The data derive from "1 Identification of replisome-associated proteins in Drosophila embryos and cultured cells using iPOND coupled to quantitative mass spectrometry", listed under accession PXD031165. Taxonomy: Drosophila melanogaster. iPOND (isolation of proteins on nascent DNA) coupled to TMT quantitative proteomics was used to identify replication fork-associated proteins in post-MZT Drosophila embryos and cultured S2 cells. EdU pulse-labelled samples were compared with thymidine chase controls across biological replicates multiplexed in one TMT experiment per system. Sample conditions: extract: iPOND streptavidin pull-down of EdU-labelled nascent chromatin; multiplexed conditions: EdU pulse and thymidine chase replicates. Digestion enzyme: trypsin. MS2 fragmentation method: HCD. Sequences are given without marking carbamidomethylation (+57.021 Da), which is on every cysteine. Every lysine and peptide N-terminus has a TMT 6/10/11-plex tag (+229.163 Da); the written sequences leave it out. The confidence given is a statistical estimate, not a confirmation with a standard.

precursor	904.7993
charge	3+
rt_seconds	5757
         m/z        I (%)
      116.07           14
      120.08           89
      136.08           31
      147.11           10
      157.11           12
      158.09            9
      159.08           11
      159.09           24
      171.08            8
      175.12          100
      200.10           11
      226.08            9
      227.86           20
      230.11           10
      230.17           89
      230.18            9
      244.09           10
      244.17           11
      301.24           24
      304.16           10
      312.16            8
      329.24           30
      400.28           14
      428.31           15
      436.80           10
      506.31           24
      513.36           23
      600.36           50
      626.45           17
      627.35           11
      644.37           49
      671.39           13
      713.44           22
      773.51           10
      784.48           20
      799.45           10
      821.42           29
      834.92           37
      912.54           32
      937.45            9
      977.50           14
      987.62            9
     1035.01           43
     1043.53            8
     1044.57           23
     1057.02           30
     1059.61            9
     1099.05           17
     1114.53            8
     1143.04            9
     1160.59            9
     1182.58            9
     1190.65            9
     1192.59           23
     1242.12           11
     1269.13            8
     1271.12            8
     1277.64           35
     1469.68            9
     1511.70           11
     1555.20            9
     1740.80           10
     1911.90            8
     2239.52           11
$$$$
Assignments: 175.12 y1 +R, 304.16 y2 +E, 644.37 y5 +QVL, 1044.57 y9, 1057.02 y18^2+, 1114.53 y19^2+ +D, 1143.04 y20^2+ +G, 1192.59 y21^2+ +V, 329.24 b1 +V, 428.31 b2 +V, 600.36 b4 +GD, 713.44 b5 +L, 784.48 b6 +A, 912.54 b7 +Q, 1059.61 b8 +F, 1190.65 b9 +M, 157.11 y1-H2O, 158.09 y1-NH3, 627.35 y5-NH3, 1911.90 y16-NH3, 301.24 a1, 200.10 internal-AQ, 244.09 internal-DQ, 120.08 imm. F, 230.17 cleaved tag
Top hit: VVGDLAQFMVQNDLTADQVLER with a sodium ion in place of a proton (+21.982 Da); the site is not settled 90%